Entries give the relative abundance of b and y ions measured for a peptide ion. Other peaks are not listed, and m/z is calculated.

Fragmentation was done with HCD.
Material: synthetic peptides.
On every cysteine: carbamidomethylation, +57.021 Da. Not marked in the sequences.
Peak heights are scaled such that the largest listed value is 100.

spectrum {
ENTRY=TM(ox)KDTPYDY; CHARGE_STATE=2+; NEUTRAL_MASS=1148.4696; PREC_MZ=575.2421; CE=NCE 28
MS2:
	182.081 (100.0) <y1>
	249.090 (18.0) <b2>
	297.108 (72.0) <y2>
	345.660 (10.0) <b6^2+>
	427.192 (7.0) <b7^2+>
	460.171 (4.0) <y3>
	484.705 (63.0) <b8^2+>
	492.212 (11.0) <b4>
	557.224 (31.0) <y4>
	593.260 (42.0) <b5>
	658.272 (7.0) <y5>
	853.376 (26.0) <b7>
	901.394 (32.0) <y7>
	968.403 (38.0) <b8>
	1048.429 (7.0) <y8>
}

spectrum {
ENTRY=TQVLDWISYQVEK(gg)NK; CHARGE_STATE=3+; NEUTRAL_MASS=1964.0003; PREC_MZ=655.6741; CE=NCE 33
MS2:
	147.113 (5.0) <y1>
	230.114 (100.0) <b2>
	261.156 (19.0) <y2>
	329.182 (30.0) <b3>
	366.206 (2.0) <y5^2+>
	430.235 (2.0) <y6^2+>
	442.266 (7.0) <b4>
	503.294 (33.0) <y3>
	511.767 (4.0) <y7^2+>
	555.283 (3.0) <y8^2+>
	557.293 (21.0) <b5>
	611.825 (2.0) <y9^2+>
	632.336 (62.0) <y4>
	704.865 (2.0) <y10^2+>
	731.405 (70.0) <y5>
	743.372 (29.0) <b6>
	762.378 (5.0) <y11^2+>
	818.920 (1.0) <y12^2+>
	856.456 (7.0) <b7>
	859.463 (36.0) <y6>
	943.488 (4.0) <b8>
	1022.527 (27.0) <y7>
	1109.559 (70.0) <y8>
	1222.643 (11.0) <y9>
	1523.749 (3.0) <y11>
}

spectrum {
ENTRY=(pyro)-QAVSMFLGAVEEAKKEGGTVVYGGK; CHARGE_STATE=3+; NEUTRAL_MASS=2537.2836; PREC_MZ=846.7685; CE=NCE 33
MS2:
	147.113 (7.0) <y1>
	183.076 (3.0) <b2>
	204.134 (8.0) <y2>
	261.156 (29.0) <y3>
	282.145 (23.0) <b3>
	369.177 (62.0) <b4>
	424.219 (46.0) <y4>
	500.217 (29.0) <b5>
	523.287 (18.0) <y5>
	611.843 (4.0) <y12^2+>
	622.356 (3.0) <y6>
	647.286 (15.0) <b6>
	711.883 (7.0) <y14^2+>
	760.370 (5.0) <b7>
	776.404 (16.0) <y15^2+>
	780.425 (6.0) <y8>
	817.391 (5.0) <b8>
	825.938 (18.0) <y16^2+>
	837.446 (18.0) <y9>
	861.457 (15.0) <y17^2+>
	889.968 (100.0) <y18^2+>
	946.510 (61.0) <y19^2+>
	966.489 (16.0) <y10>
	1020.044 (68.0) <y20^2+>
	1085.564 (12.0) <y21^2+>
	1094.584 (23.0) <y11>
	1129.080 (15.0) <y22^2+>
	1222.679 (8.0) <y12>
	1293.716 (9.0) <y13>
	1422.759 (5.0) <y14>
	1551.801 (7.0) <y15>
	1778.928 (3.0) <y18>
}

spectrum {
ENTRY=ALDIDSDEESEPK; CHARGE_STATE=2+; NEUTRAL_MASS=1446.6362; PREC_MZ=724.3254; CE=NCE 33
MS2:
	147.113 (5.0) <y1>
	185.128 (52.0) <b2>
	244.166 (55.0) <y2>
	300.155 (100.0) <b3>
	373.208 (4.0) <y3>
	413.239 (2.0) <b4>
	460.240 (17.0) <y4>
	528.266 (2.0) <b5>
	589.283 (9.0) <y5>
	718.325 (13.0) <y6>
	833.352 (11.0) <y7>
	920.384 (36.0) <y8>
	1035.411 (75.0) <y9>
	1148.495 (21.0) <y10>
	1263.522 (45.0) <y11>
}

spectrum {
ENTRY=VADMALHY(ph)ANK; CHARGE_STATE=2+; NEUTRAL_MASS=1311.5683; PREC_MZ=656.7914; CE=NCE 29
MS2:
	147.113 (23.0) <y1>
	171.113 (33.0) <b2>
	261.156 (19.0) <y2>
	286.140 (66.0) <b3>
	332.193 (9.0) <y3>
	356.644 (2.0) <y5^2+>
	413.186 (7.0) <y6^2+>
	417.180 (11.0) <b4>
	448.705 (11.0) <y7^2+>
	488.217 (19.0) <b5>
	491.199 (2.0) <b8^2+>
	514.225 (49.0) <y8^2+>
	571.739 (94.0) <y9^2+>
	575.223 (38.0) <y4>
	601.301 (6.0) <b6>
	607.257 (100.0) <y10^2+>
	712.281 (78.0) <y5>
	738.360 (14.0) <b7>
	825.365 (66.0) <y6>
	896.403 (66.0) <y7>
	981.390 (20.0) <b8>
	1027.443 (26.0) <y8>
	1052.427 (30.0) <b9>
	1142.470 (45.0) <y9>
	1166.470 (32.0) <b10>
	1213.507 (13.0) <y10>
}

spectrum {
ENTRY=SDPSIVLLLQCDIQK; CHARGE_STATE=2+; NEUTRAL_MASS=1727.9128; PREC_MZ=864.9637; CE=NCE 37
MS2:
	147.113 (25.6) <y1>
	203.066 (20.5) <b2>
	275.171 (43.6) <y2>
	300.119 (23.1) <b3>
	387.151 (32.1) <b4>
	388.255 (41.0) <y3>
	500.235 (32.1) <b5>
	503.282 (43.6) <y4>
	599.304 (50.0) <b6>
	663.313 (96.1) <y5>
	712.388 (26.9) <b7>
	791.372 (59.0) <y6>
	825.472 (12.8) <b8>
	904.456 (100.0) <y7>
	1017.540 (75.6) <y8>
	1130.624 (73.1) <y9>
	1229.692 (55.1) <y10>
	1342.776 (7.7) <y11>
}

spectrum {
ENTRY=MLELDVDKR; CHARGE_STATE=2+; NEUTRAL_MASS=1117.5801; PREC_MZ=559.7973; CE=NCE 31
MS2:
	175.119 (19.0) <y1>
	245.132 (43.0) <b2>
	303.214 (59.0) <y2>
	373.214 (8.0) <y6^2+>
	374.174 (24.0) <b3>
	418.241 (6.0) <y3>
	437.735 (14.0) <y7^2+>
	487.258 (2.0) <b4>
	494.277 (21.0) <y8^2+>
	517.309 (20.0) <y4>
	602.285 (2.0) <b5>
	632.336 (37.0) <y5>
	745.420 (53.0) <y6>
	874.463 (100.0) <y7>
	987.547 (24.0) <y8>
}

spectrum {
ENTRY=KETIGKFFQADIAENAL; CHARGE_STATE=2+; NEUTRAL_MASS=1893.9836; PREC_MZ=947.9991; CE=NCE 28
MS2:
	132.102 (1.9) <y1>
	203.139 (9.3) <y2>
	258.145 (9.3) <b2>
	317.182 (14.8) <y3>
	359.193 (7.4) <b3>
	446.225 (9.3) <y4>
	472.277 (18.5) <b4>
	517.262 (11.1) <y5>
	529.298 (7.4) <b5>
	575.816 (5.6) <b10^2+>
	630.346 (7.4) <y6>
	633.330 (40.7) <b11^2+>
	657.393 (24.1) <b6>
	689.872 (22.2) <b12^2+>
	725.390 (24.1) <b13^2+>
	745.373 (3.7) <y7>
	789.912 (42.6) <b14^2+>
	804.461 (13.0) <b7>
	816.410 (13.0) <y8>
	846.933 (61.1) <b15^2+>
	882.452 (100.0) <b16^2+>
	944.468 (3.7) <y9>
	951.530 (18.5) <b8>
	1079.588 (18.5) <b9>
	1091.537 (3.7) <y10>
	1150.625 (14.8) <b10>
	1265.652 (14.8) <b11>
	1378.737 (16.7) <b12>
	1423.722 (3.7) <y13>
	1449.774 (9.3) <b13>
	1578.816 (1.9) <b14>
}

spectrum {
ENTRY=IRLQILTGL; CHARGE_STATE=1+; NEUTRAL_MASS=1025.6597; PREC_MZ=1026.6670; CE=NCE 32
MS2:
	270.192 (11.0) <b2>
	290.171 (3.0) <y3>
	383.277 (17.0) <b3>
	403.255 (2.0) <y4>
	511.335 (7.0) <b4>
	624.419 (8.0) <b5>
	737.503 (6.0) <b6>
	838.551 (4.0) <b7>
	895.572 (8.0) <b8>
	913.583 (100.0) <y8>
}

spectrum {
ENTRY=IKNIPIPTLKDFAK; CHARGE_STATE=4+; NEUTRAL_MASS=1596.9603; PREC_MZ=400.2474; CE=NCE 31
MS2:
	147.113 (18.0) <y1>
	183.113 (3.0) <y3^2+>
	218.150 (7.0) <y2>
	242.186 (11.0) <b2>
	283.687 (10.0) <b5^2+>
	307.180 (15.0) <y8^3+>
	356.229 (16.0) <b3>
	361.216 (2.0) <y6^2+>
	365.218 (15.0) <y3>
	377.225 (3.0) <y10^3+>
	411.740 (14.0) <y7^2+>
	460.266 (100.0) <y8^2+>
	469.313 (17.0) <b4>
	480.245 (16.0) <y4>
	516.808 (4.0) <y9^2+>
	565.334 (1.0) <y10^2+>
	566.366 (30.0) <b5>
	608.340 (20.0) <y5>
	679.450 (1.0) <b6>
	721.424 (24.0) <y6>
	822.472 (29.0) <y7>
	919.525 (16.0) <y8>
}

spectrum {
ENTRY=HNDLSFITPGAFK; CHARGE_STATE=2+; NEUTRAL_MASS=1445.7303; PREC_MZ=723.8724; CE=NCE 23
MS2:
	252.109 (100.0) <b2>
	367.136 (33.3) <b3>
	480.220 (66.7) <b4>
	519.293 (100.0) <y5>
	620.340 (66.7) <y6>
	827.405 (66.7) <b7>
	928.452 (66.7) <b8>
	967.525 (66.7) <y9>
	1195.636 (66.7) <y11>
	1309.679 (66.7) <y12>
}

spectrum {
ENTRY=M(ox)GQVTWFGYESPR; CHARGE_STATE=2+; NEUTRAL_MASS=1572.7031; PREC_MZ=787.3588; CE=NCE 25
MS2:
	175.119 (2.0) <y1>
	205.064 (9.0) <b2>
	272.172 (11.0) <y2>
	333.123 (54.0) <b3>
	359.204 (16.0) <y3>
	432.191 (28.0) <b4>
	488.246 (11.0) <y4>
	533.239 (13.0) <b5>
	651.310 (10.0) <y5>
	685.330 (3.0) <y11^2+>
	708.331 (52.0) <y6>
	719.318 (9.0) <b6>
	855.400 (63.0) <y7>
	866.387 (8.0) <b7>
	923.408 (1.0) <b8>
	1041.479 (60.0) <y8>
	1086.471 (2.0) <b9>
	1142.526 (100.0) <y9>
	1215.514 (3.0) <b10>
	1241.595 (46.0) <y10>
	1302.546 (2.0) <b11>
	1369.654 (4.0) <y11>
	1426.675 (4.0) <y12>
}

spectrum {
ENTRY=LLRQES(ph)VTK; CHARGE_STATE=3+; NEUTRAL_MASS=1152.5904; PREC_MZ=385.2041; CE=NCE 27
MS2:
	147.113 (62.0) <y1>
	192.142 (4.0) <b3^2+>
	227.175 (14.0) <b2>
	248.160 (65.0) <y2>
	256.171 (4.0) <b4^2+>
	320.692 (3.0) <b5^2+>
	347.229 (9.0) <y3>
	383.277 (8.0) <b3>
	464.218 (55.0) <y7^2+>
	511.335 (7.0) <b4>
	514.227 (5.0) <y4>
	520.760 (100.0) <y8^2+>
	640.378 (5.0) <b5>
}

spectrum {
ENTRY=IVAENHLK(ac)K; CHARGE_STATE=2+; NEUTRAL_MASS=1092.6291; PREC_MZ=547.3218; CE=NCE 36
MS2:
	147.113 (14.0) <y1>
	213.160 (40.0) <b2>
	284.197 (14.0) <b3>
	317.218 (32.0) <y2>
	341.206 (6.0) <y5^2+>
	405.727 (4.0) <y6^2+>
	430.302 (21.0) <y3>
	441.246 (27.0) <y7^2+>
	490.780 (18.0) <y8^2+>
	567.361 (17.0) <y4>
	664.341 (19.0) <b6>
	681.404 (22.0) <y5>
	777.425 (2.0) <b7>
	810.447 (17.0) <y6>
	881.484 (100.0) <y7>
	947.531 (2.0) <b8>
	980.552 (22.0) <y8>
}